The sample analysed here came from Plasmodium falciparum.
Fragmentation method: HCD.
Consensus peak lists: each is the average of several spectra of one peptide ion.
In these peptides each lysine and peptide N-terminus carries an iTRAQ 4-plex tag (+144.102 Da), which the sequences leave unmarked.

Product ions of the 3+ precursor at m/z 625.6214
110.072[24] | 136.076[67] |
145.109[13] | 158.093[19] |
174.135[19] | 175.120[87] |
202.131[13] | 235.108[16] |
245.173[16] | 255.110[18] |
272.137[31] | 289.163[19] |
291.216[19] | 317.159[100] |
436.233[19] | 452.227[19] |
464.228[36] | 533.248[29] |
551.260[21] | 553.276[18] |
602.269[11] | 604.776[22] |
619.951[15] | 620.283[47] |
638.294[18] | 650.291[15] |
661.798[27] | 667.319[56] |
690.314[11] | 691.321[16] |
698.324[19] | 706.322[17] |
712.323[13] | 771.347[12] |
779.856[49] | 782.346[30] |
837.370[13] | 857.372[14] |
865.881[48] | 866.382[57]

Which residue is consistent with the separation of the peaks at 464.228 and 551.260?
The separation is 87.032, consistent with serine (S) at residue mass 87.032.

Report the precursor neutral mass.
Applying (m/z − 1.00728) × 3 yields 1873.842 Da.

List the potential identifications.
GDFSSANNRDNTYNR - 99%

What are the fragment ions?
m/z 175.120: y1
m/z 289.163: y2
m/z 452.227: y3
m/z 553.276: y4
m/z 667.319: y5
m/z 782.346: y6
m/z 706.322: y12++
m/z 779.856: y13++
m/z 837.370: y14++
m/z 202.131: b1
m/z 317.159: b2
m/z 464.228: b3
m/z 551.260: b4
m/z 638.294: b5
m/z 604.776: b10++
m/z 661.798: b11++
m/z 712.323: b12++
m/z 158.093: y1-NH3
m/z 272.137: y2-NH3
m/z 650.291: y5-NH3
m/z 771.347: y13-NH3++
m/z 533.248: b4-H2O
m/z 620.283: b5-H2O
m/z 691.321: b6-H2O
m/z 174.135: a1
m/z 436.233: a3
m/z 619.951: precursor-NH3+++
m/z 235.108: int. FS
m/z 136.076: imm(Y)
m/z 145.109: cleaved tag

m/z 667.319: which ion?
That peak, m/z 667.319, is y5: the last 5 residues (NTYNR), charge 1+.

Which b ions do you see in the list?
b1, b2, b3, b4, b5, b10, b11 and b12.

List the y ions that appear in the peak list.
y1, y2, y3, y4, y5, y6, y12, y13 and y14.